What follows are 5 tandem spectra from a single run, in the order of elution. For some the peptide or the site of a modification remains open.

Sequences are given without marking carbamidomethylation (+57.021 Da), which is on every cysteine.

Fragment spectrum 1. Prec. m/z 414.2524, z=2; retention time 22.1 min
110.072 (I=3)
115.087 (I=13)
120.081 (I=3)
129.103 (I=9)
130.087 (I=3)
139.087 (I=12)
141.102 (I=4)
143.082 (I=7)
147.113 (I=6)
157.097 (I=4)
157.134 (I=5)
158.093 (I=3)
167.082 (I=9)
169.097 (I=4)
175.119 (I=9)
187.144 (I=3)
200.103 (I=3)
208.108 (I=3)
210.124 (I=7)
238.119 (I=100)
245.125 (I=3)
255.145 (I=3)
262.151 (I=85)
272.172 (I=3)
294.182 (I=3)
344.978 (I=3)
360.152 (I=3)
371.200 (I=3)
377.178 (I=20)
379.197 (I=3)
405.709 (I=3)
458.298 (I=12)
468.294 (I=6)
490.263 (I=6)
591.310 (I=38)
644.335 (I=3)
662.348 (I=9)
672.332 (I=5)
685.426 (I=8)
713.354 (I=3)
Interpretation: AAGAVPTLK [65%]; alternatively another sequence or form [35%]
Fragment annotation:
115.09,a2
129.10,y1-H2O
130.09,y1-NH3
143.08,b2
147.11,y1
200.10,b3
458.30,y4
685.43,y7

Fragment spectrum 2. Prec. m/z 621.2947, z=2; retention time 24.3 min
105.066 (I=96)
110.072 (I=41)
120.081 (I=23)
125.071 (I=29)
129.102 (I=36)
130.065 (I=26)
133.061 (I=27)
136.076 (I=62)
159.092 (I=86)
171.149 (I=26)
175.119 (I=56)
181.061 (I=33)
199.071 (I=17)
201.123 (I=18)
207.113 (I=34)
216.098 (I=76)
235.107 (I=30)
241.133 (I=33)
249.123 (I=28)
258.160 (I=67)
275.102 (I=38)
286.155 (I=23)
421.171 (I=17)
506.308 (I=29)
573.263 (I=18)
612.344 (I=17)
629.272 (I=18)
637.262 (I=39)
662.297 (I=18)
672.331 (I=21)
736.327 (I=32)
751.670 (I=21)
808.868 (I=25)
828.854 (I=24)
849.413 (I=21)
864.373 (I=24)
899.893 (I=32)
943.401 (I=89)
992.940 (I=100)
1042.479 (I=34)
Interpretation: YAGTLVADEM[Oxidation]R [85%]; alternatively another sequence or form [15%]
Theoretical neutral mass: 1240.5758 Da
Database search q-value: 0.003
Source protein: Phosphoglycerate kinase (pgk, P9WID1)
Residues whose order the peaks leave open: Y1-A2, G3-T4, A7-M10
Fragment annotation:
136.08,Imm-Y
175.12,y1
207.11,a2
235.11,b2
573.26,y5-CH4SO
637.26,y5
672.33,y6-CH4SO
736.33,y6
849.41,y7

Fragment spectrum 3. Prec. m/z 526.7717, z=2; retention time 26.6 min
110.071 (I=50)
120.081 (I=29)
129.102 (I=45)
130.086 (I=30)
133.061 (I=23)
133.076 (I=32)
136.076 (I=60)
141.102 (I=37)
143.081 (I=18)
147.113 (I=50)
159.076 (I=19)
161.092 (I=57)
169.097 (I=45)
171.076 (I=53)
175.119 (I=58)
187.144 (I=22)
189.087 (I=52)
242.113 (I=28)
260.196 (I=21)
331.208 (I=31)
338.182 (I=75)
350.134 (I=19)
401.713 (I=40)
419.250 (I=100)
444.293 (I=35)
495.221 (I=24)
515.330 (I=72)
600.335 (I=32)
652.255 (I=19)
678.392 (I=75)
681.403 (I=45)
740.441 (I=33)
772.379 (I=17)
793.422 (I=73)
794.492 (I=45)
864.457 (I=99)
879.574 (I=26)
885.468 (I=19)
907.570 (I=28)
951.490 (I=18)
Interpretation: TSADYAIVGR [99%]
Theoretical neutral mass: 1051.5298 Da
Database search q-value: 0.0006
Source protein: UPF0182 protein Rv3193c (Rv3193c, P9WFL3)
Residues whose order the peaks leave open: V8-G9
Fragment annotation:
136.08,Imm-Y
159.08,int. SA
161.09,a2
171.08,b2-H2O
175.12,y1
189.09,b2
242.11,b3-H2O
331.21,y3
350.13,int. ADY
444.29,y4
515.33,y5
678.39,y6
793.42,y7
864.46,y8
951.49,y9

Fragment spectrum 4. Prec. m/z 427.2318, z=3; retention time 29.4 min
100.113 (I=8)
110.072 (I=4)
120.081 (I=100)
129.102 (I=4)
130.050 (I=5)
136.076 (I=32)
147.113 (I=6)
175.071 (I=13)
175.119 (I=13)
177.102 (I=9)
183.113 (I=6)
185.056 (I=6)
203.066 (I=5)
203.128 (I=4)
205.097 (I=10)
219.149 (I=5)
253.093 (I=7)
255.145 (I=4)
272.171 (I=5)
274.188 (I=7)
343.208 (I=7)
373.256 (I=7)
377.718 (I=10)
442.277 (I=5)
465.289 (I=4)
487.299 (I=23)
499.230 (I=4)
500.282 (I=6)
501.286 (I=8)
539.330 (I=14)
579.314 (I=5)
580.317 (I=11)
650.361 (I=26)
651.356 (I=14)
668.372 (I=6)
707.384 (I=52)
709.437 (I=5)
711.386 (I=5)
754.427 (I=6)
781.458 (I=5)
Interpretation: FVN[Deamidated]HIEPVAPR [95%]
Theoretical neutral mass: 1278.6721 Da
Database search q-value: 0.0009
Source protein: Alkyl hydroperoxide reductase Rv2159c (Rv2159c, O06218)
Residues whose order the peaks leave open: F1-H4
Fragment annotation:
110.07,Imm-H
120.08,Imm-F
175.12,y1
219.15,a2
253.09,int. N[Deamidated]H
255.15,y2-NH3
272.17,y2
343.21,y3
442.28,y4
499.23,b4
539.33,y5
650.36,y6-H2O
668.37,y6
781.46,y7

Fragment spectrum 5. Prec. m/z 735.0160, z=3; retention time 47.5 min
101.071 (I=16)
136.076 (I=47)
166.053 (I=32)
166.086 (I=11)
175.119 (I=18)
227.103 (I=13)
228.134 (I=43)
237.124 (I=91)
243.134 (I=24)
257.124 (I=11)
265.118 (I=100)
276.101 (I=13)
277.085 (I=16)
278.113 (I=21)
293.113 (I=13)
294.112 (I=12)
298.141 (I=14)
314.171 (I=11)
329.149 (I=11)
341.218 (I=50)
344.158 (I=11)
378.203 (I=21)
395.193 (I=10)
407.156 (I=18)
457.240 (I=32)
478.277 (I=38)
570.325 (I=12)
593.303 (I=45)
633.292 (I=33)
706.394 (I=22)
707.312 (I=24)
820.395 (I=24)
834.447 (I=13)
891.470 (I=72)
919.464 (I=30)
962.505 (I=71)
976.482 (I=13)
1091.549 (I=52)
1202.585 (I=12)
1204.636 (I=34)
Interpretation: THGAGPADLVGPEPEAAPLEQM[Oxidation] [90%]
Theoretical neutral mass: 2202.0263 Da
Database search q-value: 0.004
Source protein: Catalase-peroxidase (katG, P9WIE5)
Residues whose order the peaks leave open: T1-D8, P12-E13, P14-A17, P18-E20
Fragment annotation:
101.07,Imm-Q
166.05,y1
276.10,y2-H2O
277.09,y2-NH3
294.11,y2
633.29,y5
707.31,b8
820.40,b9
891.47,a10
919.46,b10
976.48,b11
1202.59,b13

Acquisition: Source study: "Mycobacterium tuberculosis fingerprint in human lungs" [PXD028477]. The study's record names Homo sapiens and Mycobacterium tuberculosis H37Rv. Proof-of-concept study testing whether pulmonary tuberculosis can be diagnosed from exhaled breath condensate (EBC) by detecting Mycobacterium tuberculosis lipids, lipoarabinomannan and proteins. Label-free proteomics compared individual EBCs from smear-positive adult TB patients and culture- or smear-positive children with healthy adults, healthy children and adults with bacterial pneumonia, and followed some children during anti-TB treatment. The sample: material: exhaled breath condensate; extract: total protein, trypsin digest. Enzymatic digestion was performed using trypsin. Recorded on Q Exactive HF-X.